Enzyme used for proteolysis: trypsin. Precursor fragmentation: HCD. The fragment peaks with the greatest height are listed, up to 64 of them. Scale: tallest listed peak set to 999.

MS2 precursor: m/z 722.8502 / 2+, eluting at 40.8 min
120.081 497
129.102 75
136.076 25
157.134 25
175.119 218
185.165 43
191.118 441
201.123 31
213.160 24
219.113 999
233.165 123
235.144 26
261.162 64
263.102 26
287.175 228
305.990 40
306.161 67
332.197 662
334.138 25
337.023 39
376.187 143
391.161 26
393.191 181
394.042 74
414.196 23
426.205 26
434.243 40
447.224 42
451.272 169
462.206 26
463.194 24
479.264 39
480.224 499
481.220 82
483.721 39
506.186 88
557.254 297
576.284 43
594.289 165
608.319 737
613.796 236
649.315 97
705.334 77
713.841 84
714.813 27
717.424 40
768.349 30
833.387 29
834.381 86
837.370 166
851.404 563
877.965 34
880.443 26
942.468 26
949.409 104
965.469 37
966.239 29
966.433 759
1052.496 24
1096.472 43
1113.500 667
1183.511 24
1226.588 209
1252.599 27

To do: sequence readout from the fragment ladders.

The precursor ion (m/z 722.8502, charge 2+) has a neutral mass of 1443.686 Da.

y ladder (C-terminus first), start = water + proton (19.018):
y1 175.119: +156.101 = R
y2 306.161: +131.042 = M
y3 393.191: +87.030 = S
y4 480.224: +87.033 = S
y5 608.319: +128.095 = K
y7 851.404: +243.085 = a gap that may be D + Q, or E + N, or G + W (this step gives no order)
y8 966.433: +115.029 = D
y9 1113.500: +147.067 = F
y10 1226.588: +113.088 = L/I
From: last y ion; to: whole peptide (MH+); difference: 218.11 = a gap that may be A + F (this step gives no order)

b-ion series, N-terminus onward, starting at 1.007 (a proton):
b2 219.113: +218.106 = a gap that may be A + F (this step gives no order)
b3 332.197: +113.084 = L/I
b4 479.264: +147.067 = F
b5 594.289: +115.025 = D
b7 837.370: +243.081 = a gap that may be D + Q, or E + N, or G + W (this step gives no order)
b8 965.469: +128.099 = K
b9 1052.496: +87.027 = S
From the final b ion to the whole peptide (MH+ minus water): 374.19 = a gap of unknown composition

Result: <218.106>LFD<243.081>KSSMR, incomplete where a mass is shown. Leu and Ile weigh the same, so both are written L.

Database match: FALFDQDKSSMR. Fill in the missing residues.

Gap 218.106 -> FA (218.106)
Gap 243.081 -> QD (243.086)
Its calculated mass is 1443.682 Da, and the precursor gives 1443.686.

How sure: 99%
Peaks accounted for:
120.081  F immonium
175.119  y1
191.118  a2
219.113  b2
233.165  internal LF-28
261.162  internal LF
263.102  internal FD
306.161  y2
332.197  b3
376.187  internal LFD
391.161  internal FDQ
393.191  y3
426.205  y7^2
447.224  internal ALFD
451.272  a4
463.194  y4-17
479.264  b4
480.224  y4
483.721  y8^2
506.186  internal FDQD
557.254  y9^2
576.284  b5-18
594.289  b5
608.319  y5
613.796  y10^2
649.315  y11^2
713.841  precursor-18^2
833.387  y7-18
834.381  y7-17
837.370  b7
851.404  y7
949.409  y8-17
965.469  b8
966.433  y8
1052.496  b9
1096.472  y9-17
1113.500  y9
1226.588  y10